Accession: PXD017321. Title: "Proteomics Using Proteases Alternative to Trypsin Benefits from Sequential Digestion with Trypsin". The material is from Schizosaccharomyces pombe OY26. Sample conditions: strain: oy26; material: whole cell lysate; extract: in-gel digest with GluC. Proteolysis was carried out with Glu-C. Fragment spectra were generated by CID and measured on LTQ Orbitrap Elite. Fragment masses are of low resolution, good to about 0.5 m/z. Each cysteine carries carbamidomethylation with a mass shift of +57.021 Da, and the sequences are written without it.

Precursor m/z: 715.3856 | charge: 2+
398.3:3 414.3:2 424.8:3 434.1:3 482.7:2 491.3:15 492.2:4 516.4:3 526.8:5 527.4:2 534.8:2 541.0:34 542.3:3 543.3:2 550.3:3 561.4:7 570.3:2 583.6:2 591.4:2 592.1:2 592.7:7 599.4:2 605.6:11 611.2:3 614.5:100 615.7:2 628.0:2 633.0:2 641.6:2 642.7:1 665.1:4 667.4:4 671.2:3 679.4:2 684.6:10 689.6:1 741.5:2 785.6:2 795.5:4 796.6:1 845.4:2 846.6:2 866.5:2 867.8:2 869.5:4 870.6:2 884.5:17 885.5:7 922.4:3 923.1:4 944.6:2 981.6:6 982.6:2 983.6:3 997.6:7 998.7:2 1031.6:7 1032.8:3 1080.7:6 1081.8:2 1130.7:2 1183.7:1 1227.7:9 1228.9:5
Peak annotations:
- 561.4: y5
- 845.4: y8
- 944.6: y9
- 1031.6: y10
- 516.4: y10^2
- 1227.7: y12
- 614.5: y12^2
- 665.1: y13^2
- 741.5: b7
- 869.5: b9
- 997.6: b10
- 1183.7: b12
- 605.6: y12-18^2
- 846.6: y8+i
- 870.6: b9+i
- 998.7: b10+i
- 1228.9: y12+i
Call: TTPVSVRGAKADVE (99%)
Mods: none
Precursor mass error: -0.4 ppm
Backbone bonds with an ion: 9 of 13
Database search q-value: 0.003
Source protein: Vigilin 1 (vgl1, O59810)